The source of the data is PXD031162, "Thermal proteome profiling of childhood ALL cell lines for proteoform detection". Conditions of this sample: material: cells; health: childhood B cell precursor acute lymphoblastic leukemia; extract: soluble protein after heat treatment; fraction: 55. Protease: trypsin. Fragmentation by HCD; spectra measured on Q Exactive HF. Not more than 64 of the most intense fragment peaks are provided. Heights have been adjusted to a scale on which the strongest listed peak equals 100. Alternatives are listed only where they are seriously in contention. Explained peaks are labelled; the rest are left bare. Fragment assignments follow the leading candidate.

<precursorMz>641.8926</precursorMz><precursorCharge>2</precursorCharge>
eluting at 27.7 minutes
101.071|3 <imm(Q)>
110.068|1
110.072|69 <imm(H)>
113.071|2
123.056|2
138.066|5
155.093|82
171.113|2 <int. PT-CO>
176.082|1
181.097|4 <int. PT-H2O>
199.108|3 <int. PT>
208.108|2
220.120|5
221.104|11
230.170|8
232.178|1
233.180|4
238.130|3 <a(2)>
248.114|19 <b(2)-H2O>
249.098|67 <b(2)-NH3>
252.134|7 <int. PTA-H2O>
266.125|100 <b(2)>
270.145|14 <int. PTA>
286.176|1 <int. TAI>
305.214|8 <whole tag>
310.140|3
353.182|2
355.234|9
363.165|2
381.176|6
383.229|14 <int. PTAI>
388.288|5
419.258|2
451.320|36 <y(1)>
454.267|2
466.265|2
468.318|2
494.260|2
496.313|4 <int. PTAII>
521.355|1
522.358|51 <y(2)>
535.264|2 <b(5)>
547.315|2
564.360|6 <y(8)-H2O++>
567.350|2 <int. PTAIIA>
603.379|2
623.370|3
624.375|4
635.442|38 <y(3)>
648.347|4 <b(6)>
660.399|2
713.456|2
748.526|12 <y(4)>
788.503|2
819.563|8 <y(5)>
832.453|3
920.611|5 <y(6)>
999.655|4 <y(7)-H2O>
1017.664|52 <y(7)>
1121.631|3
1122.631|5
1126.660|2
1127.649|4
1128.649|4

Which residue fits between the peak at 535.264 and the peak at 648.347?
The gap equals 113.083 and corresponds to leucine or isoleucine (L/I), which has a residue mass of 113.084.

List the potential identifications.
HQPTAIIAK[TMTpro], confident, 99%

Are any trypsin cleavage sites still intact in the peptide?
Zero missed sites.